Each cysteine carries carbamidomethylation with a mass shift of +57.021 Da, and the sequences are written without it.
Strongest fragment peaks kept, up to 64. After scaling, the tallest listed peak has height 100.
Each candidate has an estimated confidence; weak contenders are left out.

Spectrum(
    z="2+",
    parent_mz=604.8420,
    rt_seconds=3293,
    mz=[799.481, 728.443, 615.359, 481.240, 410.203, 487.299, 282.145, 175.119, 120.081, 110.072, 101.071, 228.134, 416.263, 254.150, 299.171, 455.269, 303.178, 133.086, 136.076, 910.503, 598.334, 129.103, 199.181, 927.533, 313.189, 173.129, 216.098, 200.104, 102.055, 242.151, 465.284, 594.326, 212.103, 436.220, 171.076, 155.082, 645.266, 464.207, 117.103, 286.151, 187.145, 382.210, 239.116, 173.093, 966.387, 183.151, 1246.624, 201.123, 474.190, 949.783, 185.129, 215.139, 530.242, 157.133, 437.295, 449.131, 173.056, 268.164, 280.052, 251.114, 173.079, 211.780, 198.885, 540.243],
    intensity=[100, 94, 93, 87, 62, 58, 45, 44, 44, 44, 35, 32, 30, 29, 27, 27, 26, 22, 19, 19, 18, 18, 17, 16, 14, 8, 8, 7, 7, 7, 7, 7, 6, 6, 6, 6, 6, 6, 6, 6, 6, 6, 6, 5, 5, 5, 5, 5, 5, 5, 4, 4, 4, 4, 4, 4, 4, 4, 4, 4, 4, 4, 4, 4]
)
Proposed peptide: (-17.03)-QAVQALQALQR
Certainty: almost certain
Modified residues: cyclisation to pyroglutamate on the N-terminus
Elemental formula: C52H89N17O16
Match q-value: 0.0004
Taxon: Homo sapiens
Measured neutral mass: 1207.669 Da
Ion assignments: 101.07 -> immonium Q, 155.08 -> a2, 157.13 -> internal AL-CO, 175.12 -> y1, 185.13 -> internal AL, 200.10 -> internal QA, 228.13 -> internal VQ, 242.15 -> internal LQ, 254.15 -> a3, 282.15 -> b3, 286.15 -> y2-NH3, 299.17 -> internal AVQ, 303.18 -> y2, 313.19 -> internal QAL, 382.21 -> a4, 410.20 -> b4, 416.26 -> y3, 481.24 -> b5, 487.30 -> y4, 594.33 -> b6, 598.33 -> y5-NH3, 615.36 -> y5, 728.44 -> y6, 799.48 -> y7, 927.53 -> y8

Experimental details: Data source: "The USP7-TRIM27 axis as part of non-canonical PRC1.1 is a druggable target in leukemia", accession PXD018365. Sample: Homo sapiens. Sample details: strain: K562; genotype: expressing GFP-RING1B; treatment: vehicle (DMSO); extract: GFP-Trap pull-down. Proteolysis: trypsin. How were the spectra acquired? On Q Exactive, using HCD.